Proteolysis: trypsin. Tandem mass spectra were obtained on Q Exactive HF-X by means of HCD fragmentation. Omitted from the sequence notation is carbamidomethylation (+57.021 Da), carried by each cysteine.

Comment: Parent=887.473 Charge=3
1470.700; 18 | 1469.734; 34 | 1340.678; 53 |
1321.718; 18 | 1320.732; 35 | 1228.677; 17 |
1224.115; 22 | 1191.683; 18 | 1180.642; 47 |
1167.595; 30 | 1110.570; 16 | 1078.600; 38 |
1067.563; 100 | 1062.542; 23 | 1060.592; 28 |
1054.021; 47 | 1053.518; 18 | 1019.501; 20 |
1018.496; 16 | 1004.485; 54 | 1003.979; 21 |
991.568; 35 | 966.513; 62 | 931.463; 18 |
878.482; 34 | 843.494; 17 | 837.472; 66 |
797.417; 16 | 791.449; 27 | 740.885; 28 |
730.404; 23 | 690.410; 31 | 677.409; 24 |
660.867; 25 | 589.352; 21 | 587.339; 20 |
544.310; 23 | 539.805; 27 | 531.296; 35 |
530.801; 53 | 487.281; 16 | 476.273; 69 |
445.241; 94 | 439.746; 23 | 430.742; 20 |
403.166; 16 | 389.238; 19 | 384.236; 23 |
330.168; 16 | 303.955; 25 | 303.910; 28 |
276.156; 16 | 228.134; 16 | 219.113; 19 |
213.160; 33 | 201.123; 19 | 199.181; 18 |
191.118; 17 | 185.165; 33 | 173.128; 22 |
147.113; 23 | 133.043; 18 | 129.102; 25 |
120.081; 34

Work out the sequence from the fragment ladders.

The precursor's neutral mass is 2659.397 Da, given m/z 887.473 and charge 3+.

y ions: C-terminus first, starting mass water plus a proton (19.018):
y1 147.113: +128.095 = K
y2 276.156: +129.043 = E
y3 389.238: +113.082 = L/I
y4 476.273: +87.035 = S
y5 589.352: +113.079 = L/I
y6 690.410: +101.058 = T
y7 837.472: +147.062 = F
y8 966.513: +129.041 = E
y9 1067.563: +101.050 = T
y10 1180.642: +113.079 = L/I
y11 1340.678: +160.036 = C(+57.02)
MH+ exceeds the last y ion by 1319.73, corresponding to an open gap

Reading from the N-terminal end, the b series starts at a proton (1.007):
b? 384.236: +383.229 = an open gap
b? 677.409: +293.173 = a gap that may be H + R (this step gives no order)
b? 791.449: +114.040 = N
b? 878.482: +87.033 = S
b? 991.568: +113.086 = L/I
b? 1078.600: +87.032 = S
b? 1191.683: +113.083 = L/I
b? 1320.732: +129.049 = E

Partial sequence: {383.229}{293.173}NSLSLECLTEFTLSLEK. Any L could be I.

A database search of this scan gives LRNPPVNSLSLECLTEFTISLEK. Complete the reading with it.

LRN accounts for the 383.229 gap (calc. 383.228).
PPV accounts for the 293.173 gap (calc. 293.174).
Calculated mass 2659.389 Da; observed 2659.397 Da.

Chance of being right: 0.99
Ion assignments: y9 (1067.56), y4 (476.27), y7 (837.47), y8 (966.51), b10-H2O^2+ (530.80), y11 (1340.68), y10 (1180.64), b10 (1078.60), b9 (991.57), b12 (1320.73), b10-NH3^2+ (531.30), immonium F (120.08), b8 (878.48), y6 (690.41), b13^2+ (740.89), b10-H2O (1060.59), b10^2+ (539.81), b7 (791.45), y1-H2O (129.10), b12^2+ (660.87), b6 (677.41), b8^2+ (439.75), y1 (147.11), b3 (384.24), internal-SL-CO (173.13), y5 (589.35), b8-H2O^2+ (430.74), b11-H2O^2+ (587.34), internal-SL (201.12), y3 (389.24), b11 (1191.68), immonium C(cam) (133.04), y2 (276.16), b9-H2O^2+ (487.28), internal-SLE (330.17), internal-LEC (403.17)